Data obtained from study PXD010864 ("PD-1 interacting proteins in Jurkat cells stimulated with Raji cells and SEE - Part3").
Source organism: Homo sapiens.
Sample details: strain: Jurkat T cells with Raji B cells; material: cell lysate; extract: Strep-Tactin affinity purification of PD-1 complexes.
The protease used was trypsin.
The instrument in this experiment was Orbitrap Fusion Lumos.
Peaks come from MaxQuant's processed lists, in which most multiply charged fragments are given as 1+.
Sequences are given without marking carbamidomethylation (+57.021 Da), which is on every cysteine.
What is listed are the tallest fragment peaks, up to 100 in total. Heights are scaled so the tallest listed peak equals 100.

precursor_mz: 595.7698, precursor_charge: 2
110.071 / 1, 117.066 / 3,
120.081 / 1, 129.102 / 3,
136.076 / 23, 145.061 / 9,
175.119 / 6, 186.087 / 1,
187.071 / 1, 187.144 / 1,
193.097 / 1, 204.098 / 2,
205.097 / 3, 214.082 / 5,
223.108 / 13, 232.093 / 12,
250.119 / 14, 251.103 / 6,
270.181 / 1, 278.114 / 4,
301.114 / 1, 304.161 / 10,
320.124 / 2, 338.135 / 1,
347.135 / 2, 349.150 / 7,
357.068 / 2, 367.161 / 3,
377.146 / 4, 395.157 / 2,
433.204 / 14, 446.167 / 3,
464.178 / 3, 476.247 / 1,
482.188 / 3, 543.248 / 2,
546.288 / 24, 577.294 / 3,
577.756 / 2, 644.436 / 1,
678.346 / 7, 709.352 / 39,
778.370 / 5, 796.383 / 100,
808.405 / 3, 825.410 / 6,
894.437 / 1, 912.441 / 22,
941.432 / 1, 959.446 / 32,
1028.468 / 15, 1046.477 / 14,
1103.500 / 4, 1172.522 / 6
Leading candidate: SGSYSYLEER (0.99)
Elemental formula: C51H75N13O20 | Theoretical neutral mass: 1189.5251 Da | Explained intensity: 78% | Bond coverage: 9 of 9 | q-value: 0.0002 | Protein match: Protein phosphatase 1 regulatory subunit 12A (PPP1R12A, O14974) | Protein's organism: Homo sapiens | Measured neutral mass: 1189.525 Da | Order not shown by the fragments: none
What each peak is:
| m/z | ion |
|---|---|
| 175.119 | y1 +R |
| 304.161 | y2 +E |
| 433.204 | y3 +E |
| 546.288 | y4 +L |
| 709.352 | y5 +Y |
| 796.383 | y6 +S |
| 959.446 | y7 +Y |
| 1046.477 | y8 +S |
| 1103.500 | y9 +G |
| 145.061 | b2 +SG |
| 232.093 | b3 +S |
| 395.157 | b4 +Y |
| 482.188 | b5 +S |
| 778.370 | y6-18 |
| 941.432 | y7-18 |
| 1028.468 | y8-18 |
| 543.248 | y9-18(2+) |
| 214.082 | b3-18 |
| 377.146 | b4-18 |
| 464.178 | b5-18 |
| 117.066 | a2 |
| 204.098 | a3 |
| 367.161 | a4 |
| 223.108 | int. SY-28 |
| 251.103 | int. SY |
| 320.124 | int. SYS-18 |
| 338.135 | int. SYS |
| 136.076 | Y immonium |